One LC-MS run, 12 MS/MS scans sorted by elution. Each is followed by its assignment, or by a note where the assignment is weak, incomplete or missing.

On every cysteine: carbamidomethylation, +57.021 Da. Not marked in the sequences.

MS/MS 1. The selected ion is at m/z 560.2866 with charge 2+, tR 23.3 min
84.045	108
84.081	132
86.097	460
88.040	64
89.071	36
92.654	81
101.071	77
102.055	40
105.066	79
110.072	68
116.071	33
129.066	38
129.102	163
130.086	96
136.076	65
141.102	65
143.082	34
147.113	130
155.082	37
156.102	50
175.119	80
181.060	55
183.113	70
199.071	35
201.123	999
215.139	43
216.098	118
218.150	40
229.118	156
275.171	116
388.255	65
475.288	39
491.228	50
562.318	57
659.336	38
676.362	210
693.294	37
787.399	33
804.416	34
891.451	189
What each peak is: 147.113 y1 | 218.150 y2 | 275.171 y3 | 388.255 y4 | 475.288 y5 | 562.318 y6 | 676.362 y7 | 804.416 y8 | 891.451 y9 | 229.118 b2 | 129.102 y1-H2O | 130.086 y1-NH3 | 659.336 y7-NH3 | 787.399 y8-NH3 | 88.040 a1 | 201.123 a2 | 129.066 internal GA | 216.098 internal SQ | 84.045 Imm-Q-NH3 | 84.081 Imm-K-NH3 | 86.097 Imm-L/I | 101.071 Imm-Q
What it could be:
  DISQNSSIGAK - 0.99

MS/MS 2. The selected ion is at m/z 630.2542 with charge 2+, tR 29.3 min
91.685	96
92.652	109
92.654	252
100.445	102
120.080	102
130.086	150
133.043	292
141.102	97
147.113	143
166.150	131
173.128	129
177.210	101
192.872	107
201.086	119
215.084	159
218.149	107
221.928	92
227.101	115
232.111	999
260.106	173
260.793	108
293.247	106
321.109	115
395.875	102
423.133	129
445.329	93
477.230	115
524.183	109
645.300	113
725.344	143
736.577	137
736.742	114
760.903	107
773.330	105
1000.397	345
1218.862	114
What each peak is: 147.113 y1 | 477.230 y4 | 725.344 y6 | 1000.397 y8 | 260.106 b2 | 130.086 y1-NH3 | 133.043 a1 | 232.111 a2 | 423.133 internal CDF | 524.183 internal CDFT | 120.080 Imm-F
What it could be:
  CVCDFTNSEK - 0.90

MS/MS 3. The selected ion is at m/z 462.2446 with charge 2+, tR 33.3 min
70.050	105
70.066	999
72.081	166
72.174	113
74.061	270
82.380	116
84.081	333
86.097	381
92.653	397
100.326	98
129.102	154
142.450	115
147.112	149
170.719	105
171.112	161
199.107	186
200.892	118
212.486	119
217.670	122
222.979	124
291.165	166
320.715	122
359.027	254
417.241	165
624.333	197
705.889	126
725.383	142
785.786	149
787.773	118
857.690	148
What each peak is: 147.112 y1 | 291.165 y3 | 624.333 y6 | 725.383 y7 | 199.107 b2 | 129.102 y1-H2O | 74.061 a1 | 171.112 a2 | 70.066 Imm-P | 72.081 Imm-V | 84.081 Imm-K-NH3
What it could be:
  TPTFSVGSK - 0.99

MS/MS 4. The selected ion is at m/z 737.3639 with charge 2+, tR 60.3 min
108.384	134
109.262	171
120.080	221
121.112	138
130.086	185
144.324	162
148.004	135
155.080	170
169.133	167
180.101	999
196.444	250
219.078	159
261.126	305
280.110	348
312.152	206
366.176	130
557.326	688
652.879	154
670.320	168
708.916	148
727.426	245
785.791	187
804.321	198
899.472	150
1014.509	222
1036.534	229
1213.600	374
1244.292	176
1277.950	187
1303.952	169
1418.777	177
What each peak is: 557.326 y5 | 727.426 y7 | 899.472 y9 | 1014.509 y10 | 1213.600 y12 | 261.126 b2 | 804.321 b8 | 130.086 y1-NH3 | 312.152 internal PVD
What it could be:
  IM[+15.9949]AQDGDGLPVDVK - 0.90

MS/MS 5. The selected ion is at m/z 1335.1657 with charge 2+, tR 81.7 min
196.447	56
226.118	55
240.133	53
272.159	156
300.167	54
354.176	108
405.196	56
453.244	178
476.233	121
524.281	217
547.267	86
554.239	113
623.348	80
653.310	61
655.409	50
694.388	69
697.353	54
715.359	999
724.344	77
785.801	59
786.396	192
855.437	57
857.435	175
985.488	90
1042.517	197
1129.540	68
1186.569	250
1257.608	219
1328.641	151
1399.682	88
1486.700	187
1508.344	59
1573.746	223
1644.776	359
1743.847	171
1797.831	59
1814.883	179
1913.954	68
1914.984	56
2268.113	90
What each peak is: 405.196 y3 | 715.359 y6 | 272.159 b3 | 697.353 y6-H2O
What it could be:
  IASPKVCGYVHAEAKDLDNVPEEK - 0.60

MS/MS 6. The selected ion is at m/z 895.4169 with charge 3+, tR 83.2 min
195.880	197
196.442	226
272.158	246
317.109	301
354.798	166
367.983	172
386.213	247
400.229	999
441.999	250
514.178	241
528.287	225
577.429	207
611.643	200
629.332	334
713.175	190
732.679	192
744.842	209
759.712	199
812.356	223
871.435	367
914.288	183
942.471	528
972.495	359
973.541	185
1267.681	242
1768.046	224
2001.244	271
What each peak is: 400.229 y3 | 528.287 y4 | 629.332 y5 | 871.435 y7 | 942.471 y8 | 317.109 b3 | 272.158 internal ASL | 514.178 internal PDDDA
What it could be:
  SDNVSLPDDDASLAAGDVANQTQPQR - 0.60

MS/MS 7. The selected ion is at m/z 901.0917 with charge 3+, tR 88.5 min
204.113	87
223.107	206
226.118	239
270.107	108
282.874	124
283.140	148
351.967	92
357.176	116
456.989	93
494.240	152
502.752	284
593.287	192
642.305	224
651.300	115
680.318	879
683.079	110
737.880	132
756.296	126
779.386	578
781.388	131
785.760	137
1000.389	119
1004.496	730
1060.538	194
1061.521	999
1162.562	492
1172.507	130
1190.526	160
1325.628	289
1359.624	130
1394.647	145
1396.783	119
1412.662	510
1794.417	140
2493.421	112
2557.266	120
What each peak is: 593.287 y5 | 680.318 y6 | 779.386 y7 | 1004.496 y9 | 502.752 y9++ | 1061.521 y10 | 1162.562 y11 | 1325.628 y12 | 1412.662 y13 | 357.176 b4 | 642.305 b7 | 1190.526 b12 | 494.240 y9-NH3++ | 1394.647 y13-H2O | 1172.507 b12-H2O | 226.118 internal PQ | 283.140 internal GPQ
What it could be:
  VGAEEGVFEASNVSYTGPQVSSTETR - 0.90

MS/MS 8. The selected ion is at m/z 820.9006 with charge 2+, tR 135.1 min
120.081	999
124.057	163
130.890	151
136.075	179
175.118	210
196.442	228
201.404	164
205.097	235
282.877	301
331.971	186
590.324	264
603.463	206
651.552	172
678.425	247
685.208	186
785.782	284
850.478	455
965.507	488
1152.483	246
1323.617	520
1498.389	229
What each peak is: 175.118 y1 | 590.324 y5 | 850.478 y7 | 965.507 y8 | 1323.617 y11 | 205.097 b2 | 120.081 Imm-F
What it could be:
  FGIDDQDFLNSLTR - 0.90

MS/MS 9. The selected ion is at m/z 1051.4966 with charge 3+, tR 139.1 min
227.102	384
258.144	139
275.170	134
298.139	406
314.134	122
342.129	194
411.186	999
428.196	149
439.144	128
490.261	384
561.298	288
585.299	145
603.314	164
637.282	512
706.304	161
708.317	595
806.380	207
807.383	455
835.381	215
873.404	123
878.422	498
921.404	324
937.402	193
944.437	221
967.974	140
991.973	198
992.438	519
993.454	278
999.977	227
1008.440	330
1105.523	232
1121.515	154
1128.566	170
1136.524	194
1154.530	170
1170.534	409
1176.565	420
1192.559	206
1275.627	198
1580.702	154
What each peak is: 275.170 y2 | 490.261 y4 | 561.298 y5 | 806.380 y7 | 921.404 y8 | 992.438 y9 | 1105.523 y10 | 1176.565 y11 | 1275.627 y12 | 991.973 y19++ | 603.314 b6 | 1170.534 b10 | 1580.702 b14 | 258.144 y2-NH3 | 835.381 y16-H2O++ | 585.299 b6-H2O | 298.139 internal PEA | 314.134 internal PTD | 342.129 internal DPE | 411.186 internal PPTD | 428.196 internal PAVC | 637.282 internal PPTDPE
What it could be:
  YTAPAVCFM[+15.9949]IPPTDPEAVAIADNMASQQK - 0.90

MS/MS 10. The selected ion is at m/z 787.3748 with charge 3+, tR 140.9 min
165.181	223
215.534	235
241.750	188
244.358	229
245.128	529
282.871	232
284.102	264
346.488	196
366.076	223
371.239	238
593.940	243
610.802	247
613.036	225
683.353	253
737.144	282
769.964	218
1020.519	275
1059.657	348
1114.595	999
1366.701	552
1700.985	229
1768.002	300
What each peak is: 371.239 y3 | 1020.519 y8 | 683.353 y11++ | 284.102 b2-NH3
What it could be:
  WNPFATDYPFTTFTYHPVR - 0.60

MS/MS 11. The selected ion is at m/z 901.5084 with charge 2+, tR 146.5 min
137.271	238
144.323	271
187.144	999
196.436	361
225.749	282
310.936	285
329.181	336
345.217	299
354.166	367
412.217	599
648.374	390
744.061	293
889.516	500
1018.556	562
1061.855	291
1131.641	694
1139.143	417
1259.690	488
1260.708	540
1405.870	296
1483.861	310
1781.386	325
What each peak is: 648.374 y6 | 889.516 y8 | 1018.556 y9 | 1131.641 y10 | 1259.690 y11 | 412.217 b4-H2O | 187.144 a2 | 329.181 internal LQS
What it could be:
  TLQSLQIELQSLLGMK - 0.90

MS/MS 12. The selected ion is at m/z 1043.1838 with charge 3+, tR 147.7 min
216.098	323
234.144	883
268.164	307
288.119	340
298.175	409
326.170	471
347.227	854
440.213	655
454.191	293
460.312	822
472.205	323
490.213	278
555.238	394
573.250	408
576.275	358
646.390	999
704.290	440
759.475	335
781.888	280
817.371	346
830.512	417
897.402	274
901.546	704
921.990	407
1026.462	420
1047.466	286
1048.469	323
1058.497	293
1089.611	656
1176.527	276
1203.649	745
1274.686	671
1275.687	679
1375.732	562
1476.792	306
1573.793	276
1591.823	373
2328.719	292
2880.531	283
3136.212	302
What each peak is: 234.144 y2 | 347.227 y3 | 460.312 y4 | 646.390 y5 | 759.475 y6 | 830.512 y7 | 901.546 y8 | 1089.611 y10 | 1203.649 y11 | 1274.686 y12 | 1375.732 y13 | 1476.792 y14 | 490.213 b5 | 1573.793 y15-NH3 | 472.205 b5-H2O | 573.250 b6-H2O | 704.290 b7-H2O | 817.371 b8-H2O | 1047.466 b10-H2O | 216.098 internal NT | 288.119 internal SEA | 326.170 internal PDI | 440.213 internal PDIN | 1048.469 b10-H2O isotope | 1275.687 y12 isotope
What it could be:
  TTSEATMLETFPDINTTANGMAALWLLSK - 0.90

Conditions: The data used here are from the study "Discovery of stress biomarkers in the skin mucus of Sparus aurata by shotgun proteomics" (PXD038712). Sample: Sparus aurata. Sample conditions: material: skin mucus; treatment: hypoxia. The peptides result from digestion with trypsin. Instrument = Q Exactive.